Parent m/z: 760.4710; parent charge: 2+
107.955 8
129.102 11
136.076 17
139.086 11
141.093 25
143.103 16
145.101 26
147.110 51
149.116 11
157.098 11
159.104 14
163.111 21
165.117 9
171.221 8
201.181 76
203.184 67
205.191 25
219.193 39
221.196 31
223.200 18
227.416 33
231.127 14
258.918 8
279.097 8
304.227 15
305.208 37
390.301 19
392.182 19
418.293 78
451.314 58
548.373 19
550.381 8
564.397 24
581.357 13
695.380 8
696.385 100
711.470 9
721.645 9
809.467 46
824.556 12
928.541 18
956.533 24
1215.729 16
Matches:
1. [iTRAQ8plex]-LYDLFLK[iTRAQ8plex] | 0.99
PTMs: an iTRAQ 8-plex tag on the N-terminus and an iTRAQ 8-plex tag on K7; Calculated monoisotopic mass: 1518.9271 Da; Bond coverage: 6 of 6; Species: Capra hircus; Order not shown by the fragments: none
Peaks accounted for: 696.385 b3+; 418.293 b1+; 451.314 y1+; 809.467 b4+; 564.397 y2+; 956.533 b5+; 392.182 internal-YDL; 390.301 a1+; 928.541 a5+; 136.076 imm. Y; 581.357 b2+; 824.556 y4+; 711.470 y3+

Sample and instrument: Biological source: Capra hircus. Digestion was done with trypsin. Spectrometer: Q Exactive HF.